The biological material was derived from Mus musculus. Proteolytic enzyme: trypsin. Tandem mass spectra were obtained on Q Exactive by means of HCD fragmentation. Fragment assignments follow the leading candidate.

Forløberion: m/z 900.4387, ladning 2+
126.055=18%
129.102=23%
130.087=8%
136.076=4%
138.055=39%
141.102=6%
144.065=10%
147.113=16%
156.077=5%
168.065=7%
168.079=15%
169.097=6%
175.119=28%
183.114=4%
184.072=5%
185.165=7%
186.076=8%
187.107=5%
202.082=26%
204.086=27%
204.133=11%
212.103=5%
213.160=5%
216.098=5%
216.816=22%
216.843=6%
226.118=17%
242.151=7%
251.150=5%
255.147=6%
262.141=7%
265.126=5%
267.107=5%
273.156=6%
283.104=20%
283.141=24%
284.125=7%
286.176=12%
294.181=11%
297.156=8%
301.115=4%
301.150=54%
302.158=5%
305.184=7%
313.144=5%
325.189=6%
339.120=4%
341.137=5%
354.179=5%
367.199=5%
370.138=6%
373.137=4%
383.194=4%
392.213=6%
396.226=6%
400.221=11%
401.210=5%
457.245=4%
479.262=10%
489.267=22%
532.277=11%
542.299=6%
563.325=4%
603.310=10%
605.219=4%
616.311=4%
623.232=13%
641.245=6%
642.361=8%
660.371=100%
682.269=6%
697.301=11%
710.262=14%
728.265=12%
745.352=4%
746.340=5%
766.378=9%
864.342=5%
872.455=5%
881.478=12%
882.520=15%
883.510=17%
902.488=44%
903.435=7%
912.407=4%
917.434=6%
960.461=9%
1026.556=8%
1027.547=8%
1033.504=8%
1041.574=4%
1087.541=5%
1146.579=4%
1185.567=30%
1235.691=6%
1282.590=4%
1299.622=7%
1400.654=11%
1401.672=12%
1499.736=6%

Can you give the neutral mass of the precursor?
The expression (m/z − 1.00728) × 2 evaluates to 1798.863 Da.

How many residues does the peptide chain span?
17 residues.

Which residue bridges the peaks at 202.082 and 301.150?
The separation is 99.068, consistent with valine (V) at residue mass 99.068.

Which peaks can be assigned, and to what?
{"129.102": "y_1-18", "130.087": "y_1-17", "136.076": "imm. Y", "147.113": "y_1", "184.072": "b_2-18", "187.107": "y_2-17", "202.082": "b_2", "204.133": "y_2", "273.156": "a_3", "283.141": "b_3-18", "284.125": "b_3-17", "286.176": "internal SVV", "301.150": "b_3", "305.184": "y_3", "383.194": "b_4-17", "392.213": "y_4", "400.221": "b_4", "489.267": "y_5", "603.310": "y_6", "766.378": "y_7", "903.435": "y_8", "960.461": "y_9", "1185.567": "y_11", "1282.590": "y_12-17", "1299.622": "y_12", "1400.654": "y_13", "1499.736": "y_14"}

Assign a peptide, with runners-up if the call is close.
NSVVTNPQGHYNPSTGK, 99%